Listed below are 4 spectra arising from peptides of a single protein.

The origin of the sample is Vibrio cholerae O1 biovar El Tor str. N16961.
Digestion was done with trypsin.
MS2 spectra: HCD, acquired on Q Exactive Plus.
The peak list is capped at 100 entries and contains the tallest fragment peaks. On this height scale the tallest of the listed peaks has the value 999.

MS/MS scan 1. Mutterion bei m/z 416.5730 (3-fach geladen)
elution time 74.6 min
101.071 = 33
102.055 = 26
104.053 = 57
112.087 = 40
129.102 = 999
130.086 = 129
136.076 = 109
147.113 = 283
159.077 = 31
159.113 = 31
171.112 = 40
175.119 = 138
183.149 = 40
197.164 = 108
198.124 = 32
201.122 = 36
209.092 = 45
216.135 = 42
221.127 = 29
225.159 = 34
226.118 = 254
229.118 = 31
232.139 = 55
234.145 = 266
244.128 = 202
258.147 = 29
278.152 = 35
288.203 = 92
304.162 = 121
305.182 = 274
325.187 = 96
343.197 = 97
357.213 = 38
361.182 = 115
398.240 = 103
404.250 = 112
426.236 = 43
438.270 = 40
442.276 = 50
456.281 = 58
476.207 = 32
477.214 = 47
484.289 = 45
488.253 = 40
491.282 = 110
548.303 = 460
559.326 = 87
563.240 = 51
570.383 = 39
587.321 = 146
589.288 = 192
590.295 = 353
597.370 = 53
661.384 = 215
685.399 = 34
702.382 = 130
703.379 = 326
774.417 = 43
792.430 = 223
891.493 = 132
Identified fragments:
ion	m/z
immonium M	104.05
y(1)-H2O	129.10
y(1)-NH3	130.09
y(1)	147.11
a(2)	201.12
y(2)-H2O	216.14
GSV-H2O internal	226.12
b(2)	229.12
y(2)	234.15
GSV internal	244.13
y(3)	305.18
DKV internal	343.20
b(3)	357.21
y(4)	404.25
b(4)-H2O	438.27
b(4)	456.28
y(5)	491.28
y(6)	548.30
a(5)	559.33
b(5)	587.32
y(7)	661.38
y(8)-H2O	774.42
y(8)	792.43
y(9)	891.49
Rank 1: IDKVMLGSVASK
How sure: 0.99

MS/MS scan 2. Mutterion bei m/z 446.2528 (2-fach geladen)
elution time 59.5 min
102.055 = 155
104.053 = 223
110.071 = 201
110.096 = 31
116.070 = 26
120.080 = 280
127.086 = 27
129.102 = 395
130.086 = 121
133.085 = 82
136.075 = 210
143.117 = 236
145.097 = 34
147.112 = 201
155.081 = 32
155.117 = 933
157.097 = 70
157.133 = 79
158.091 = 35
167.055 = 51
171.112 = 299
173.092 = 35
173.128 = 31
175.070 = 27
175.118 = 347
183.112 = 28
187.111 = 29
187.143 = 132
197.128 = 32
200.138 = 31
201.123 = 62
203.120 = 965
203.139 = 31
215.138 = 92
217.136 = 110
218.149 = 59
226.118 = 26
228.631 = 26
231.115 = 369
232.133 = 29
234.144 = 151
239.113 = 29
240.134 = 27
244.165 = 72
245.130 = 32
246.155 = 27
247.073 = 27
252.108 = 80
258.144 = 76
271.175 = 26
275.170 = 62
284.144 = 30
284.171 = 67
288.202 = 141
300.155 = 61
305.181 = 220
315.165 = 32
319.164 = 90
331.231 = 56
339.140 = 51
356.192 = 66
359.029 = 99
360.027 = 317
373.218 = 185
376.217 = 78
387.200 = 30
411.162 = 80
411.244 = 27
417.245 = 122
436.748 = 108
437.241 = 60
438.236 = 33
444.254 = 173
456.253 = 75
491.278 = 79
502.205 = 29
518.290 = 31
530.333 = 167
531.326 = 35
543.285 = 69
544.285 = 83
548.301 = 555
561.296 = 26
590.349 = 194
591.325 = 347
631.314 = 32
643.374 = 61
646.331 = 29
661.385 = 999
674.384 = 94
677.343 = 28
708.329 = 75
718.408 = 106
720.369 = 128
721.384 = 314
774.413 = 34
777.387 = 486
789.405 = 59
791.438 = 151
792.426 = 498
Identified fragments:
ion	m/z
immonium M	104.05
y(1)-H2O	129.10
y(1)-NH3	130.09
y(1)	147.11
a(2)	203.12
b(2)	231.12
y(2)	234.14
LGS-H2O internal	240.13
LGS internal	258.14
y(3)	305.18
GSVA internal	315.17
parent-H2O^2	437.24
y(5)	491.28
y(6)	548.30
y(7)-H2O	643.37
y(7)	661.39
y(8)-H2O	774.41
y(8)	792.43
Rank 1: VMLGSVASK
How sure: 0.99

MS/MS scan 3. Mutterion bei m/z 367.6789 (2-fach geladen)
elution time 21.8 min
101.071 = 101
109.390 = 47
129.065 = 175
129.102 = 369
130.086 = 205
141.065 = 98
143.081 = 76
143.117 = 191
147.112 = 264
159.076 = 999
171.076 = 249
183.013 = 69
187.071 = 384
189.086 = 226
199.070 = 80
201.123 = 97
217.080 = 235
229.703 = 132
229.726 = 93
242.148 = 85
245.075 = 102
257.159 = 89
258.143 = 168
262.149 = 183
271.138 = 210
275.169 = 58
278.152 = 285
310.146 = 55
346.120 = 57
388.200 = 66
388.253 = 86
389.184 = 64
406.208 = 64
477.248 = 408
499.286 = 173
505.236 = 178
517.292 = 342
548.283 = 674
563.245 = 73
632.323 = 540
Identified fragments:
ion	m/z
immonium Q	101.07
y(1)-H2O	129.10
y(1)-NH3	130.09
AA internal	143.08
y(1)	147.11
a(2)	159.08
b(2)	187.07
AAQ internal	271.14
y(2)	278.15
y(3)-H2O	388.20
y(3)-NH3	389.18
y(3)	406.21
y(4)	477.25
y(5)	548.28
Rank 1: DAAAQMK
How sure: 0.99

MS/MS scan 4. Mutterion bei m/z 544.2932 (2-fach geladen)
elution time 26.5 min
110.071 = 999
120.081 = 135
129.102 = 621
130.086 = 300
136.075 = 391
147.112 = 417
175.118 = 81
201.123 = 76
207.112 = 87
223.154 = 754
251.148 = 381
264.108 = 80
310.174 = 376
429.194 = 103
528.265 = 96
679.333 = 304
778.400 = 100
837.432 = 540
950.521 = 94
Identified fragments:
ion	m/z
immonium H	110.07
y(1)-H2O	129.10
y(1)-NH3	130.09
immonium Y	136.08
y(1)	147.11
a(2)	223.15
b(2)	251.15
y(2)	310.17
AEEV internal	429.19
b(6)	679.33
b(7)	778.40
y(7)	837.43
y(8)	950.52
Rank 1: HIAEEVVYK
How sure: 0.99

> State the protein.
Universal stress protein (VC_0428, Q9KUT7).

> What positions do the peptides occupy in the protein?
DAAAQMK (56-62), HIAEEVVYK (76-84), IDKVMLGSVASK (118-129), VMLGSVASK (121-129).

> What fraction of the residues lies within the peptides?
28 of 145 residues covered (19%).